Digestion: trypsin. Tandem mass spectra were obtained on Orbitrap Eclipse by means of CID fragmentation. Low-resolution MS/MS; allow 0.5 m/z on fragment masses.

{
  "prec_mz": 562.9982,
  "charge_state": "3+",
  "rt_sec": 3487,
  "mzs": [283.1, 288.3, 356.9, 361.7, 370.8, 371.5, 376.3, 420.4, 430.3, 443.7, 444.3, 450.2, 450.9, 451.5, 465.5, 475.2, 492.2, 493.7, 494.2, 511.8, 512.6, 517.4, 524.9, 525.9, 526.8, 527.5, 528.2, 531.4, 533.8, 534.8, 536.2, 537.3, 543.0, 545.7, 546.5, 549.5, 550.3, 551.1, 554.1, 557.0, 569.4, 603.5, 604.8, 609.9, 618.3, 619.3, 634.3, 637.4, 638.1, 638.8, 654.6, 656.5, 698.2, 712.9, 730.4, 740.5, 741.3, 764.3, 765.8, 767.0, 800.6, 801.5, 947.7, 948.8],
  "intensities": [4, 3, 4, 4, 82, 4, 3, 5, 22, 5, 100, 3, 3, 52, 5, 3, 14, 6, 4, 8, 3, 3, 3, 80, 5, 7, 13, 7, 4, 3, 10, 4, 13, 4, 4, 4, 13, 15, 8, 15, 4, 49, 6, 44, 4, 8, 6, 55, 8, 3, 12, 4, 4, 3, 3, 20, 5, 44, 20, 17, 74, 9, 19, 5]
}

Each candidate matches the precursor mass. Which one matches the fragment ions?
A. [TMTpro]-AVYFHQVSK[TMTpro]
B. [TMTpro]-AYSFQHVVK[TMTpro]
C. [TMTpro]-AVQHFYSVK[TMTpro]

C - [TMTpro]-AVQHFYSVK[TMTpro]. The b and y ions that match come to 10 for A, 7 for B and 16 for C.

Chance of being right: 0.99
Peak labels: b(4)++ = 370.8, b(1) = 376.3, b(5)++ = 444.3, y(1) = 451.5, b(6)++ = 525.9, y(6)++ = 543.0, y(2) = 550.3, p-H2O+++ = 557.0, b(7)++ = 569.4, b(3) = 603.5, b(8)-H2O++ = 609.9, b(8)++ or y(3)-H2O = 619.3, y(3) = 637.4, y(8)++ = 656.5, b(4) = 740.5, y(4) = 800.6, y(4) iso1 = 801.5, y(5) = 947.7, y(5) iso1 = 948.8